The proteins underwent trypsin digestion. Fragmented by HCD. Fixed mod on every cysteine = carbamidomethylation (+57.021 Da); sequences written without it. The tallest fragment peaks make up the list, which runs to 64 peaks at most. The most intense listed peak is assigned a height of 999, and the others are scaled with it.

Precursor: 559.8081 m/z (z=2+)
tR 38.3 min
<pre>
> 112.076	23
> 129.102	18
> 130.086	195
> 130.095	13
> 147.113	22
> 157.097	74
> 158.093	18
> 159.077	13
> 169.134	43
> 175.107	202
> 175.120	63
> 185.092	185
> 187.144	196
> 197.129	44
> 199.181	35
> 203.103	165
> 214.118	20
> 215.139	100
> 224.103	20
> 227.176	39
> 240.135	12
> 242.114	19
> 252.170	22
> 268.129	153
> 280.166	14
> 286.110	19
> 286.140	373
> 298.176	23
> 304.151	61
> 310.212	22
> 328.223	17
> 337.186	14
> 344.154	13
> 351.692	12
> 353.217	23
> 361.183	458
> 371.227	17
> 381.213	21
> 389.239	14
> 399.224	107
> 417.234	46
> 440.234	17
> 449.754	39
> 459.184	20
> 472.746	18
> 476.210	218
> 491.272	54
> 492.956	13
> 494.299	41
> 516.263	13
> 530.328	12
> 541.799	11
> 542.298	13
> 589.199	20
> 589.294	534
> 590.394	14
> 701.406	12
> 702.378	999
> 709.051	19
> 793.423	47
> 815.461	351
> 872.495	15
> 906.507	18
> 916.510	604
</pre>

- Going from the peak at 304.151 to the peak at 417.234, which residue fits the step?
  Delta = 113.083; match: leucine or isoleucine (L/I) (residue mass 113.084).

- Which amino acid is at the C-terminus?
  It is arginine (R).

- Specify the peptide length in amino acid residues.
  Peptide length = 10 residues.

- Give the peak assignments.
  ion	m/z
y1+ +R	175.120
y3+ +GQ(deam)	361.183
y4+ +D	476.210
y5+ +L	589.294
y6+ +L	702.378
y6++	351.692
y8+ +TI	916.510
b2+ +TT	203.103
b3+ +T	304.151
b4+ +I	417.234
y1-NH3+	158.093
y3-NH3+	344.154
y4-NH3+	459.184
y8-H2O++	449.754
b2-H2O+	185.092
b3-H2O+	286.140
b4-H2O+	399.224
a2+	175.107
a4+	389.239
int. TI-CO	187.144
int. TI-H2O	197.129
int. IL-CO	199.181
int. TI	215.139
int. IL	227.176
int. TIL-H2O	310.212
int. TIL	328.223

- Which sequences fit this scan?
  1) TTTILLDGQ(deam)R, confident, 99%